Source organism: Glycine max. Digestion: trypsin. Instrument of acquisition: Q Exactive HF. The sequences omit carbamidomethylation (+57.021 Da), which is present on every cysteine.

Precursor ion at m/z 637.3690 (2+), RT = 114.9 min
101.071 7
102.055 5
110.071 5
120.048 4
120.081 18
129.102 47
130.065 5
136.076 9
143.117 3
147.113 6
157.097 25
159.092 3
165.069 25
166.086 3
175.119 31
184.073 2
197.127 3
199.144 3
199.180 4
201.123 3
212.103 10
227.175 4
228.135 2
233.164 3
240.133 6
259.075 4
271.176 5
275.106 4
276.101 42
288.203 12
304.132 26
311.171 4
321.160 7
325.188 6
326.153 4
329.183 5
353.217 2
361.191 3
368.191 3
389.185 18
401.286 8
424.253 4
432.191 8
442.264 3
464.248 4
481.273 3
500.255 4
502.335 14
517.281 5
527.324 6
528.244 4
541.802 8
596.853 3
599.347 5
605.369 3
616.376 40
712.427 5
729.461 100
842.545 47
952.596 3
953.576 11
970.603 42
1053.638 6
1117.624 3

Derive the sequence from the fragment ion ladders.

The 2+ precursor at m/z 637.3690 corresponds to a neutral mass of 1272.723 Da.

With water plus a proton (19.018) as the starting point, the y ladder from the C-terminus reads:
y1 175.119: +156.101 = R
y2 288.203: +113.084 = L/I
y3 401.286: +113.083 = L/I
y4 502.335: +101.049 = T
y5 616.376: +114.041 = N
y6 729.461: +113.085 = L/I
y7 842.545: +113.084 = L/I
y8 970.603: +128.058 = Q
Difference between MH+ and the last y ion: 303.13 = a gap that could be M(+15.99) + R

Take a proton (1.007) as the start and read the b series from the N-terminus:
b ion 157.097: +156.090 = a gap that could be R, or G + V
b ion 304.132: +147.035 = M(+15.99)
b ion 432.191: +128.059 = Q

From these steps alone: [156.090 Da]M[Oxidation]QLLNTLLR. L stands for leucine or isoleucine, which have the same mass.

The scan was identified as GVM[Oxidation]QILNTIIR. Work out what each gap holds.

GV accounts for the 156.090 gap (calc. 156.090).
Peptide mass: 1272.722 Da (calculated).

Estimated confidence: firm, 99%
Labelled peaks:
y1 175.119
y2 288.203
y3 401.286
y4 502.335
y5 616.376
y6 729.461
y7 842.545
y8 970.603
b2 157.097
b3 304.132
b4 432.191
y2-NH3 271.176
y5-NH3 599.347
y8-H2O 952.596
y8-NH3 953.576
y9-CH4SO 1053.638
b3-CH4SO 240.133
b4-CH4SO 368.191
b5-CH4SO 481.273
b5-NH3 528.244
a2 129.102
p-CH4SO++ 605.369
int IL-CO 199.180
int IL 227.175
int LN 228.135
int M[Oxidation]Q 276.101
int LNT-H2O 311.171
int LNT 329.183
int M[Oxidation]QI 389.185
int ILNT 442.264
imm. Q 101.071